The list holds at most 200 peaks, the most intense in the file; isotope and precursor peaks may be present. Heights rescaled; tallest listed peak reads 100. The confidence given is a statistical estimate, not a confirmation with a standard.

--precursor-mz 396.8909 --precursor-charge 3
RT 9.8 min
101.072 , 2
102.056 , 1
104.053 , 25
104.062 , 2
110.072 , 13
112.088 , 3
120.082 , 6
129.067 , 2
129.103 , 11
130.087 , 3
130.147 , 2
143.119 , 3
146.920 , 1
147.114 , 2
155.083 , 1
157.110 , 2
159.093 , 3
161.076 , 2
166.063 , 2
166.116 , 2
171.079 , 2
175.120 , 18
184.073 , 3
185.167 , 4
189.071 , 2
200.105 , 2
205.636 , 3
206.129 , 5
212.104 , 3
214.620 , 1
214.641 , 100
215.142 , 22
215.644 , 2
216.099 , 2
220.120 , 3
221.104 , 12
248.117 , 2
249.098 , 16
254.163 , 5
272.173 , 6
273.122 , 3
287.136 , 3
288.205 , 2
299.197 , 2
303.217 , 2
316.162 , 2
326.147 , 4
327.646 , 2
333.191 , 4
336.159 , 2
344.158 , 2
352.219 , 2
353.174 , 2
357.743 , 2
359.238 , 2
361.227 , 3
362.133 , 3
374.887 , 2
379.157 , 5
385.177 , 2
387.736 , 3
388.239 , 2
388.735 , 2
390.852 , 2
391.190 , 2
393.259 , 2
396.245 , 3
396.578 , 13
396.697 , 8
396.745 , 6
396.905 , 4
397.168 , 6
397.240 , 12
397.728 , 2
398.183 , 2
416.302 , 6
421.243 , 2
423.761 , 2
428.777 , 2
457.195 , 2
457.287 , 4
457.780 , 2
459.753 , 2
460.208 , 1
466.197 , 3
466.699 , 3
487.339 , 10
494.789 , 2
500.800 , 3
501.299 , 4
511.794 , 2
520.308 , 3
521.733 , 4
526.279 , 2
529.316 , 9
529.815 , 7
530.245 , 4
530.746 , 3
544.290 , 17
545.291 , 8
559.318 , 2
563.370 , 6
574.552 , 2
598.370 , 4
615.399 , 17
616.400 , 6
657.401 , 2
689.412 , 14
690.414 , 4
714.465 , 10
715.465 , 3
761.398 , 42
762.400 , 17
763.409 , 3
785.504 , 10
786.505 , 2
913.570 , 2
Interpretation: MGSGAAVQALRK 99%
Formula: C49H89N17O15S
Theoretical neutral mass: 1187.6445 Da
Intensity explained: 25%
Cleavages seen: 11 of 11
Protein match: HEAT repeat protein (DEACI_1546, A0A8S0VX56)
Species: Acididesulfobacillus acetoxydans
Precursor neutral mass: 1187.651 Da
Ion assignments: 147.114 (y1), 303.217 (y2), 416.302 (y3), 487.339 (y4), 615.399 (y5), 714.465 (y6), 357.743 (y6 2+), 785.504 (y7), 393.259 (y7 2+), 428.777 (y8 2+), 913.570 (y9), 457.287 (y9 2+), 500.800 (y10 2+), 529.316 (y11 2+), 189.071 (b2), 129.103 (y1-H2O), 130.087 (y1-NH3), 598.370 (y5-NH3), 520.308 (y11-H2O 2+), 457.195 (b6-H2O), 161.076 (a2), 200.105 (internal GAA), 216.099 (internal SGA), 273.122 (internal GSGA), 287.136 (internal SGAA), 101.072 (immonium Q), 104.053 (immonium M), 112.088 (immonium R-NH3), 501.299 (y10 2+ isotope), 529.815 (y11 2+ isotope), 616.400 (y5 isotope), 715.465 (y6 isotope), 786.505 (y7 isotope)

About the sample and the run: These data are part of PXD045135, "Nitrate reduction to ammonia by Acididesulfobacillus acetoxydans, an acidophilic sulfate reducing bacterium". Sample from Acididesulfobacillus acetoxydans. Sample conditions: strain: DSM 29876; material: cells; medium: anoxic basal medium with glycerol and yeast extract; time: mid-exponential phase; treatment: sulfate as electron acceptor (20 mM sulfate). Cleavage enzyme: trypsin. Instrument used: Orbitrap Exploris 480. Fragmentation used: HCD.